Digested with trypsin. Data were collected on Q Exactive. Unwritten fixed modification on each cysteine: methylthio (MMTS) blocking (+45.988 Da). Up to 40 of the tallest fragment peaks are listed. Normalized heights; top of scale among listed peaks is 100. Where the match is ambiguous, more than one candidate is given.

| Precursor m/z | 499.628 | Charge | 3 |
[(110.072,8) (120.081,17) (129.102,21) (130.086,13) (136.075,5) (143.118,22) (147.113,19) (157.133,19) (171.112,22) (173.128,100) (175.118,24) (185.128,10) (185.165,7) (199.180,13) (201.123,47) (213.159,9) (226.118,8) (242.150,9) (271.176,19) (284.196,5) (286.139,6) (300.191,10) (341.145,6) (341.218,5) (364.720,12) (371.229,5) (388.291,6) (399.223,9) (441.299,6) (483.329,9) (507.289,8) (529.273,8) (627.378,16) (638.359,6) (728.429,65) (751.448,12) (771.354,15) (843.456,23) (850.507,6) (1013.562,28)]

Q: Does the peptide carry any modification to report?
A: None.

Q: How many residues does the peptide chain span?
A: Residues: 14.

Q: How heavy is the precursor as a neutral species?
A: Using (m/z − 1.00728) × 3, the mass is 1495.862 Da.

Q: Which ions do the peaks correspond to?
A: 147.113 y1, 388.291 y3, 728.429 y6, 364.720 y6++, 843.456 y7, 1013.562 y9, 507.289 y9++, 201.123 b2, 300.191 b3, 371.229 b4, 129.102 y1-H2O, 130.086 y1-NH3, 173.128 a2, 143.118 int VA-CO, 157.133 int AL-CO, 171.112 int VA, 185.128 int AL, 185.165 int LV-CO, 213.159 int LV, 226.118 int PQ, 242.150 int ALG, 284.196 int LVA, 286.139 int GID, 341.145 int DPQ, 341.218 int VALG, 399.223 int LGID

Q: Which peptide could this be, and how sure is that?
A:
1. SLVALGIDPQDLKK (99%)

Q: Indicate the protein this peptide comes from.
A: Cell division control protein 53 (CDC53, Q12018), residues 201 to 214.

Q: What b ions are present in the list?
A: b2, b3 and b4.

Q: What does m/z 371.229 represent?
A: m/z 371.229: b4, the first 4 residues (SLVA), charge 1+.